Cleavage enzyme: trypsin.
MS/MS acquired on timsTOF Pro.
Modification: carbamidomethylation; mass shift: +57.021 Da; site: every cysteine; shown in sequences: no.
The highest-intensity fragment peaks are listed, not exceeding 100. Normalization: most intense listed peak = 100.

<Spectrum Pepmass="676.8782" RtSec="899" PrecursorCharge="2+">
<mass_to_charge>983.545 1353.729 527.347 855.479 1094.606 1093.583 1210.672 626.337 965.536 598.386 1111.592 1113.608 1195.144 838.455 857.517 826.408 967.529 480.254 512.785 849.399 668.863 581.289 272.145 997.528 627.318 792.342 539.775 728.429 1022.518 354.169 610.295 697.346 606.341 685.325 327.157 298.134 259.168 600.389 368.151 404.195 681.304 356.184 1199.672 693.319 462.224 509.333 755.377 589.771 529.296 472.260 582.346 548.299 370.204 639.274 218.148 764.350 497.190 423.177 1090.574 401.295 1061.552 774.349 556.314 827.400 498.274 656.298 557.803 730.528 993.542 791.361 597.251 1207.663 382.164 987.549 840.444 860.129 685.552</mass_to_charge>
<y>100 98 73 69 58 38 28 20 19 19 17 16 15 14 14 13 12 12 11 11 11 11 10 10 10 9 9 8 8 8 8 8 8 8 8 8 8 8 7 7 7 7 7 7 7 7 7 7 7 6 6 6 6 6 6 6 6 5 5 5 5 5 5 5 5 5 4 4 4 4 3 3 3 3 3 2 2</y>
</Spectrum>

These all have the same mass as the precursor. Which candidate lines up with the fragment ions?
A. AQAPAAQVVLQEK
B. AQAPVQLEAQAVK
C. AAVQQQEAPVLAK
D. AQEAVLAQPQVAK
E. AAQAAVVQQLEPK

Option C, AAVQQQEAPVLAK. Totals of matched b and y ions: 0 for A, 0 for B, 14 for C, 1 for D and 1 for E.

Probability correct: 99%
Ions assigned: 983.545: y9, 527.347: y5, 855.479: y8, 1093.583: y10-H2O, 1210.672: y11, 626.337: b6, 965.536: y9-H2O, 598.386: y6, 1111.592: y10, 838.455: y8-NH3, 826.408: b8, 480.254: b5-H2O, 1022.518: b10, 755.377: b7, 370.204: b4, 218.148: y2, 556.314: y10++, 498.274: b5